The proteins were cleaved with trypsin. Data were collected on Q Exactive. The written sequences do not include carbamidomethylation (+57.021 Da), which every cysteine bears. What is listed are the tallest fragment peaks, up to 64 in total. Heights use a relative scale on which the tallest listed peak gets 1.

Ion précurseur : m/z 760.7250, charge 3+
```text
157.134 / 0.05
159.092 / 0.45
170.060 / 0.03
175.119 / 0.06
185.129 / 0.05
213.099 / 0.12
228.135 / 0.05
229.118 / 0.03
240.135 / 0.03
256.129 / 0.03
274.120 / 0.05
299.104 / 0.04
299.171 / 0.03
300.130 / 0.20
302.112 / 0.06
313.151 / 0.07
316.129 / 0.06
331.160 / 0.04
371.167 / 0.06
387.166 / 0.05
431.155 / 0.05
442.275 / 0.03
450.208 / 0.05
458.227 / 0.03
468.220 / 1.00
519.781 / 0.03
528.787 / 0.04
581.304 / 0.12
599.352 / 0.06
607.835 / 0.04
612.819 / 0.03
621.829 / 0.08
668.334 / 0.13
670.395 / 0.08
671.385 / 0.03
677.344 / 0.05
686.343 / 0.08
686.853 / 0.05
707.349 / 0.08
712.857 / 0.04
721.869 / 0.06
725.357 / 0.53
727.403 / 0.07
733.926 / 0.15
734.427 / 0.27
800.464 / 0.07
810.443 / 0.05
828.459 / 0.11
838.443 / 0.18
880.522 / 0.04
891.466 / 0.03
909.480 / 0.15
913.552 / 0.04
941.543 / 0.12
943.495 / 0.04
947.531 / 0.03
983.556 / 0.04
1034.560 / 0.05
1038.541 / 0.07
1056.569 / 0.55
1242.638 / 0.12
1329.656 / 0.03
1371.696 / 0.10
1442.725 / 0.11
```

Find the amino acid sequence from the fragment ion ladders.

Precursor record: m/z 760.7250 | charge 3+ | neutral mass 2279.153 Da.

The y ions, taken from the C-terminus, build up from water plus a proton (19.018):
y2 213.099: +194.081 = possibly G + H
y3 300.130: +87.031 = S
y4 371.167: +71.037 = A
y5 468.220: +97.053 = P
y6 581.304: +113.084 = L/I
y7 668.334: +87.030 = S
y8 725.357: +57.023 = G
y9 838.443: +113.086 = L/I
y10 909.480: +71.037 = A
MH+ minus the last y ion: 1370.68 = a gap, not read here

We read the b series from the N-terminus, starting from a proton (1.007):
b? 599.352: +598.345 = a gap, not read here
b? 670.395: +71.043 = A
b? 727.403: +57.008 = G
b? 828.459: +101.056 = T
b? 941.543: +113.084 = L/I
b? 1056.569: +115.026 = D
b? 1242.638: +186.069 = W
b? 1371.696: +129.058 = E
b? 1442.725: +71.029 = A

These steps get as far as [gap 598.345]AGTLDWEALGSLPAS[gap 194.081], leaving the gaps open. L = Leu or Ile.

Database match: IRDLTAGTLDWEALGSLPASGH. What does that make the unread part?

The gap of 598.345 is IRDLT, calculated 598.344.
The gap of 194.081 is GH, calculated 194.080.
Total: 2279.155 Da calculated, 2279.153 Da from the precursor.

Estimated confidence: confident
Annotated peaks:
213.10 → y2+
300.13 → y3+
371.17 → y4+
468.22 → y5+
581.30 → y6+
668.33 → y7+
725.36 → y8+
838.44 → y9+
909.48 → y10+
599.35 → b5+
670.40 → b6+
727.40 → b7+
828.46 → b8+
941.54 → b9+
1056.57 → b10+
528.79 → b10++
1242.64 → b11+
621.83 → b11++
1371.70 → b12+
686.34 → b12++
1442.73 → b13+
721.87 → b13++
450.21 → y5-H2O+
707.35 → y8-H2O+
891.47 → y10-H2O+
810.44 → b8-H2O+
519.78 → b10-H2O++
612.82 → b11-H2O++
677.34 → b12-H2O++
712.86 → b13-H2O++
800.46 → a8+
913.55 → a9+
157.13 → internal-AL-CO
185.13 → internal-AL
229.12 → internal-DL
256.13 → internal-PAS
274.12 → internal-DW-CO
302.11 → internal-DW
313.15 → internal-PASG
316.13 → internal-WE
331.16 → internal-TAGT
387.17 → internal-WEA
431.16 → internal-DWE
159.09 → immonium W